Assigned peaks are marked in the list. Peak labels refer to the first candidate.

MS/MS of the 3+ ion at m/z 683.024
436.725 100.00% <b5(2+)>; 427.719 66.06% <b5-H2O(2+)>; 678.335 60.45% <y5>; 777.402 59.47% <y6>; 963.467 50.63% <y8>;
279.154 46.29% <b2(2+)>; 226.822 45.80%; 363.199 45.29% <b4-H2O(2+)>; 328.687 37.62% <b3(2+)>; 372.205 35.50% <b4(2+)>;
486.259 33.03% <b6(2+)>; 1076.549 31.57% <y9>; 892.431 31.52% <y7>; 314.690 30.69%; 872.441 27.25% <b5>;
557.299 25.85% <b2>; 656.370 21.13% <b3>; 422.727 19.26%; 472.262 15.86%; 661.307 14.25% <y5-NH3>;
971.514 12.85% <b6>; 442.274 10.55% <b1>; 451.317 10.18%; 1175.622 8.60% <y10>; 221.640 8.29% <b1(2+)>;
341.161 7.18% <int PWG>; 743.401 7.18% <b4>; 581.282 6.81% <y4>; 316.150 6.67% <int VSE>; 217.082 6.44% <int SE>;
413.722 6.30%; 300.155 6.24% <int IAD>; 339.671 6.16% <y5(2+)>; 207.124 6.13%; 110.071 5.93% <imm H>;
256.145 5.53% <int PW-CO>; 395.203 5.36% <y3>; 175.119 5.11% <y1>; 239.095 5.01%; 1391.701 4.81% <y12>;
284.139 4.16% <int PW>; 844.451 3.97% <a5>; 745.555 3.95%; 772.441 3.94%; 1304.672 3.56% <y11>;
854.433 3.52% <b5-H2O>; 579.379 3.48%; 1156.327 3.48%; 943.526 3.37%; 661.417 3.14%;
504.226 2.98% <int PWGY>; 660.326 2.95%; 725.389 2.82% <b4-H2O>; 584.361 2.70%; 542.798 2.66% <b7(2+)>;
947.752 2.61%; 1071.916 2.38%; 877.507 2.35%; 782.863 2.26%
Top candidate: [TMTpro]-HDVSEVIADVPWGYR
Assignment confidence: 99%
Mods: a TMTpro tag on the N-terminus; Elemental formula: C87[13C]7H140N22[15N]2O27; Calculated monoisotopic mass: 2046.0495 Da; Neutral mass: 2046.050 Da

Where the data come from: Protease used: trypsin. Acquired on Orbitrap Fusion Lumos.